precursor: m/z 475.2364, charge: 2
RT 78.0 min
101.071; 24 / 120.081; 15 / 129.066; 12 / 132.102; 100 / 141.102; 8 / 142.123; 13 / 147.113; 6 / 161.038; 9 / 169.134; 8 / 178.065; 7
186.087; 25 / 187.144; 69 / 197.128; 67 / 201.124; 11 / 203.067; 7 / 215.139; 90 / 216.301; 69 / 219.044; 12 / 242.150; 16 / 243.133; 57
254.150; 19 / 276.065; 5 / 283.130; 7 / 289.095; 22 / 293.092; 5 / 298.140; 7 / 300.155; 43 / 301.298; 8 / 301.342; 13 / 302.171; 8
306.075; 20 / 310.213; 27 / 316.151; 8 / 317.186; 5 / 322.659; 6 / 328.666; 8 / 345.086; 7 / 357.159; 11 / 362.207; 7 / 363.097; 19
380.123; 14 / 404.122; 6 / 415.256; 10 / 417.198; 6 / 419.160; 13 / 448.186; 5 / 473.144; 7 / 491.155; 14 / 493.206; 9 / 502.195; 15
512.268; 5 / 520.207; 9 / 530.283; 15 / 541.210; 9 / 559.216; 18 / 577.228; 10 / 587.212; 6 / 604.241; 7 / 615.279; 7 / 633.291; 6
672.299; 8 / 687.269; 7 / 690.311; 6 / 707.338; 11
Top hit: ITISDCGQL
Est. probability: 99%
Not ruled out: none close
Chemical formula: C39H68N10O15S
Calculated mass: 948.4586 Da
Matched intensity: 67%
Bonds covered: 6 of 8
From protein: Peptidyl-prolyl cis-trans isomerase A (Ppia, P17742)
Location: 156-164
Measured neutral mass: 948.458 Da
Peaks accounted for:
132.102	y1 +L
317.186	y3 +GQ
215.139	b2 +IT
415.256	b4 +IS
530.283	b5 +D
633.291	b6 +C
690.311	b7 +G
242.150	y2-H2O
243.133	y2-NH3
300.155	y3-NH3
604.241	y6-H2O
197.128	b2-H2O
310.213	b3-H2O
512.268	b5-H2O
615.279	b6-H2O
672.299	b7-H2O
187.144	a2
161.038	CG internal
186.087	GQ internal
201.124	IS internal
203.067	SD internal
219.044	DC internal
276.065	DCG internal
289.095	CGQ internal
298.140	ISD-H2O internal
302.171	TIS internal
306.075	SDC internal
316.151	ISD internal
363.097	SDCG internal
404.122	DCGQ internal
417.198	TISD internal
419.160	ISDC internal
101.071	imm(Q)

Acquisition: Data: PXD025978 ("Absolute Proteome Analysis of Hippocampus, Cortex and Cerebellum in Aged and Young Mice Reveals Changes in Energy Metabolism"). organism=Mus musculus. Sample conditions: strain: C57BL/10J; extract: SDS lysate, MED FASP LysC and trypsin digest. The peptides come from proteins digested with trypsin. Setup: Q Exactive HF, HCD.